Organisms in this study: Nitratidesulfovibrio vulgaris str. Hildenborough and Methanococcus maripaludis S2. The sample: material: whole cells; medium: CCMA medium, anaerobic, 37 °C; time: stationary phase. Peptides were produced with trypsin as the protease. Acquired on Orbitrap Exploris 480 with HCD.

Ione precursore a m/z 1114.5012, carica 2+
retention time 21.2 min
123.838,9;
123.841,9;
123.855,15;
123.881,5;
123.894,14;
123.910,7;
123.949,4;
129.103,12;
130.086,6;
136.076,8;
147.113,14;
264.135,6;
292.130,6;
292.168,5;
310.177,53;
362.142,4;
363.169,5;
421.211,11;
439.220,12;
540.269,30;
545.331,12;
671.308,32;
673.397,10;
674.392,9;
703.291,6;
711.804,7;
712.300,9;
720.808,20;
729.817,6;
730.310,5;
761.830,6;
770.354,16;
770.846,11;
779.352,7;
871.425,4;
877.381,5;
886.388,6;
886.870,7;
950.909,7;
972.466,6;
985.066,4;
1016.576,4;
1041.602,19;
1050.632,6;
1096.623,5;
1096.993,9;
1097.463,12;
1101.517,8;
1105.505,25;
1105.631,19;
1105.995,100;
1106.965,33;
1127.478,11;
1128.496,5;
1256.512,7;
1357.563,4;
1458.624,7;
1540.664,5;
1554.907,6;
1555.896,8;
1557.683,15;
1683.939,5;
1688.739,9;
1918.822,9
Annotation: 129.103 y1-H2O+, 130.086 y1-NH3+, 136.076 Y immonium, 147.113 y1+, 264.135 a2+, 292.130 b2+, 292.168 y2-H2O+, 310.177 y2+, 362.142 MTE internal, 363.169 b3+, 421.211 y3-H2O+, 439.220 y3+, 540.269 y4+, 671.308 y5+, 720.808 b12-H2O++, 729.817 b12++, 779.352 b13++, 871.425 y7+, 886.388 b15-H2O++, 886.870 b15-NH3++, 950.909 b16-H2O++, 972.466 y8+, 1101.517 y9+, 1105.995 parent-NH3++, 1127.478 b9+, 1256.512 b10+, 1357.563 b11+, 1458.624 b12+, 1540.664 b13-NH3+, 1557.683 b13+, 1688.739 b14+, 1918.822 b16+
Ranked matches:
1. QYASYERNDETTVMTEYK: 99%
Formula: C95H142N24O36S
Theoretical neutral mass: 2226.9739 Da
Explained intensity: 58%
Cleavages seen: 11 of 17
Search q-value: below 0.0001
Source protein: Cytochrome c nitrite reductase subunit NrfA (nrfA, Q72EF3)
Protein's organism: Nitratidesulfovibrio vulgaris
Neutral mass: 2226.988 Da